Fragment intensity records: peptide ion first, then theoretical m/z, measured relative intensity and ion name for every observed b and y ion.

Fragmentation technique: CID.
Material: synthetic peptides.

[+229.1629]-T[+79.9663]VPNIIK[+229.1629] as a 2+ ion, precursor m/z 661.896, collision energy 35
376.276 13 y1+
407.273 3 y5++
411.184 23 b1+
489.360 9 y2+
510.253 9 b2+
602.444 3 y3+
716.487 2 y4+
721.348 1 b4+
813.540 100 y5+
834.432 4 b5+
912.608 34 y6+
947.516 8 b6+

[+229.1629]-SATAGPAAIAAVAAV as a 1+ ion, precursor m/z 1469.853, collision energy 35
489.287 4 b3+
560.324 10 b4+
617.346 13 b5+
714.398 3 b6+
785.435 25 b7+
856.473 53 b8+
969.557 66 b9+
1040.594 58 b10+
1111.631 83 b11+
1210.699 100 b12+
1281.736 74 b13+
1352.774 55 b14+

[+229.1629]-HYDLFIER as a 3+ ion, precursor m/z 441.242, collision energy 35
175.119 5 y1+
184.118 1 b1++
209.126 2 y3++
265.650 3 b2++
282.661 7 y4++
304.162 15 y2+
323.163 100 b3++
339.203 5 y5++
367.229 28 b1+
379.705 40 b4++
396.716 1 y6++
417.246 53 y3+
453.240 12 b5++
478.248 4 y7++
509.782 2 b6++
530.292 3 b2+
564.314 53 y4+
574.303 2 b7++
645.319 26 b3+
677.398 22 y5+
758.403 16 b4+
792.425 6 y6+
905.472 4 b5+

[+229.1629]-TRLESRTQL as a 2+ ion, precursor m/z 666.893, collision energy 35
331.218 2 b1+
486.793 15 b6++
487.319 17 b2+
501.788 4 y8++
517.309 4 y4+
537.317 21 b7++
600.403 8 b3+
601.346 100 b8++
604.341 65 y5+
729.446 52 b4+
733.384 4 y6+
816.478 2 b5+
846.468 10 y7+
972.579 2 b6+

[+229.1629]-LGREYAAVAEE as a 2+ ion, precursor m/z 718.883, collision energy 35
343.254 3 b1+
348.140 1 y3+
400.276 2 b2+
424.745 3 b5++
460.264 6 b6++
495.782 31 b7++
545.316 51 b8++
556.377 2 b3+
580.835 59 b9++
589.283 2 y6+
645.356 100 b10++
685.419 5 b4+
848.483 3 b5+
919.520 6 b6+
990.557 18 b7+
1037.490 1 y9+
1089.625 22 b8+
1094.511 7 y10+
1160.662 14 b9+
1289.705 2 b10+

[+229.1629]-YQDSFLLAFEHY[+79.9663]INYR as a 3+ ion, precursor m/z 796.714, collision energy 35
338.182 8 y2+
393.234 4 b1+
452.225 14 y3+
473.203 37 y6++
521.292 6 b2+
537.724 1 y7++
565.309 30 y4+
611.258 39 y8++
636.319 35 b3+
646.777 22 y9++
703.319 25 y10++
723.351 21 b4+
759.861 13 y11++
808.339 49 y5+
833.395 2 y12++
870.419 87 b5+
876.911 37 y13++
912.416 36 b12++
934.424 2 y14++
945.398 77 y6+
968.958 10 b13++
983.504 100 b6+
998.454 1 y15++
1025.979 29 b14++
1074.440 6 y7+
1096.588 40 b7+
1107.511 17 b15++
1167.625 43 b8+
1221.509 38 y8+
1292.546 27 y9+
1314.693 10 b9+
1405.630 7 y10+
1443.736 18 b10+
1518.714 1 y11+

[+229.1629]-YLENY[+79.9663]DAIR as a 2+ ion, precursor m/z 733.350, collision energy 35
288.203 7 y2+
359.240 68 y3+
393.234 35 b1+
474.267 6 y4+
506.318 28 b2+
635.360 36 b3+
717.297 7 y5+
749.403 13 b4+
831.340 29 y6+
960.382 5 y7+
992.433 6 b5+
1073.466 35 y8+
1107.460 100 b6+
1178.497 33 b7+
1291.581 42 b8+

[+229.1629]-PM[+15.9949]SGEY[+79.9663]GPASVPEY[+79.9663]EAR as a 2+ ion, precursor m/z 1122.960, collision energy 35
375.199 1 y3+
474.258 4 b2+
561.290 3 b3+
618.312 9 b4+
747.354 9 b5+
844.324 100 y6+
943.392 14 y7+
959.852 1 y16++
990.384 12 b6+
1030.424 17 y8+
1047.406 8 b7+
1101.461 3 y9+
1198.514 9 y10+
1215.495 12 b9+
1255.535 12 y11+
1302.527 4 b10+
1401.596 8 b11+
1498.649 8 b12+
1627.691 3 b13+
1684.629 5 y14+
1771.661 4 y15+
1870.721 2 b14+
1999.764 2 b15+

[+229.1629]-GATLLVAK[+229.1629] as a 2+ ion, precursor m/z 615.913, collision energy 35
287.192 15 b1+
330.236 15 y4++
358.229 26 b2+
376.276 57 y1+
447.313 99 y2+
459.276 42 b3+
546.381 81 y3+
572.361 78 b4+
659.465 75 y4+
685.445 100 b5+
772.549 32 y5+
784.513 78 b6+
855.550 41 b7+
873.597 42 y6+
944.634 11 y7+

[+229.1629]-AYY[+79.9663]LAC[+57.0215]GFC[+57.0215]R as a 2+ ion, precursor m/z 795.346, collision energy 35
301.207 66 b1+
335.150 19 y2+
442.199 5 y7++
464.271 38 b2+
482.218 16 y3+
539.240 95 y4+
645.246 16 y9++
699.270 63 y5+
707.300 61 b3+
770.307 73 y6+
820.384 76 b4+
883.391 42 y7+
891.422 100 b5+
1051.452 54 b6+
1108.474 29 b7+
1126.421 45 y8+
1255.542 29 b8+
1289.484 66 y9+
1415.573 52 b9+

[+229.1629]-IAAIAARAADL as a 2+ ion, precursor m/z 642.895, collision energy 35
343.254 7 b1+
414.291 5 b2+
448.798 5 b7++
484.316 2 b8++
485.328 4 b3+
519.835 4 b9++
577.348 100 b10++
598.413 6 b4+
616.341 2 y6+
669.450 5 b5+
687.378 3 y7+
740.487 4 b6+
800.462 3 y8+
871.500 5 y9+
942.537 13 y10+

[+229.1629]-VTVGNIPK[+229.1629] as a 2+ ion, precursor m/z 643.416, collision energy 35
329.239 18 b1+
376.276 10 y1+
428.776 2 y6++
430.286 16 b2+
473.328 100 y2+
529.355 17 b3+
586.376 16 b4+
700.419 37 b5+
757.477 34 y5+
813.503 51 b6+
856.545 14 y6+
910.556 2 b7+
957.593 32 y7+